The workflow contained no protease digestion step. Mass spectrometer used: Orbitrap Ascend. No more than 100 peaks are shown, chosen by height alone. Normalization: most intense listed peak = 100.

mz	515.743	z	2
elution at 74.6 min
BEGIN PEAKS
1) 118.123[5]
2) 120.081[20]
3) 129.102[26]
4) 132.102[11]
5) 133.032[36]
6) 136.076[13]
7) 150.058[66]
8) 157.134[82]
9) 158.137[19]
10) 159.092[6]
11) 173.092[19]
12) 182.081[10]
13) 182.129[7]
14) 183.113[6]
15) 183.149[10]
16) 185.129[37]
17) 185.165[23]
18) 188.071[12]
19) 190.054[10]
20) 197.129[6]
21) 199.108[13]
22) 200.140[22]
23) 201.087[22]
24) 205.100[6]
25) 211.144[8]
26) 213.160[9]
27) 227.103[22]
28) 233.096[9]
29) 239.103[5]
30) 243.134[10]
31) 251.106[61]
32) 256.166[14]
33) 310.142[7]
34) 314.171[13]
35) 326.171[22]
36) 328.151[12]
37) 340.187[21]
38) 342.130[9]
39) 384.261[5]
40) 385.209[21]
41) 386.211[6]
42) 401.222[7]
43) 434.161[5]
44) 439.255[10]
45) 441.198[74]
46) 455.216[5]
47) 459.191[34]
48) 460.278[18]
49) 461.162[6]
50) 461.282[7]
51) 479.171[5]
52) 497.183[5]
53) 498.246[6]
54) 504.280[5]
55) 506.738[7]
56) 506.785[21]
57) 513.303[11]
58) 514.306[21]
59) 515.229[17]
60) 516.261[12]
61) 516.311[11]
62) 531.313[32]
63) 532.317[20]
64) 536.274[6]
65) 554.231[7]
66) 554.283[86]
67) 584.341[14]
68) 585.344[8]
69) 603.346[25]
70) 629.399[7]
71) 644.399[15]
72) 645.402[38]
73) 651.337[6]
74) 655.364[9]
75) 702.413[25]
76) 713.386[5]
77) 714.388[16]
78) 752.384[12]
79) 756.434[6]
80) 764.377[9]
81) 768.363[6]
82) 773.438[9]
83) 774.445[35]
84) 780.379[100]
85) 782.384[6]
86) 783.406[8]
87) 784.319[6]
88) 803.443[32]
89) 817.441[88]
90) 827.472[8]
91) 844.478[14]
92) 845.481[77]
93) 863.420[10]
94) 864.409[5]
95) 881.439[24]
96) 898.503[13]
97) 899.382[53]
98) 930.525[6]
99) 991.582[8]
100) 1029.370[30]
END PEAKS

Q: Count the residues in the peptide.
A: It has 9 residues.

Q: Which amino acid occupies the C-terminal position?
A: M (methionine).

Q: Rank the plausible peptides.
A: LPEVDPETM
Confidence in the match: 98%
Lower-ranked matches: none in contention

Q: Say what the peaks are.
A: b7+ at 780.379, b5+ at 554.283, internal PEVD at 441.198, y1+ at 150.058, y2+ at 251.106, y8-H2O+ at 899.382, y4-H2O+ at 459.191, internal PEV at 326.171, b3+ at 340.187, internal PET at 328.151, a7+ at 752.384, a2+ at 183.149, b4+ at 439.255, b8-H2O+ at 863.420, internal DPE at 342.130, y2-H2O+ at 233.096, b2+ at 211.144, internal PET-H2O at 310.142, precursor-H2O++ at 506.738, b6+ at 651.337, b5-H2O+ at 536.274
Probably co-isolated: ALAEIAKAEL (2+), giving y1+ at 132.102, b2+ at 185.129, b3+ at 256.166, b4+ at 385.209, y4+ at 460.278, y5+ at 531.313, y6+ at 644.399, y7+ at 773.438, y8+ at 844.478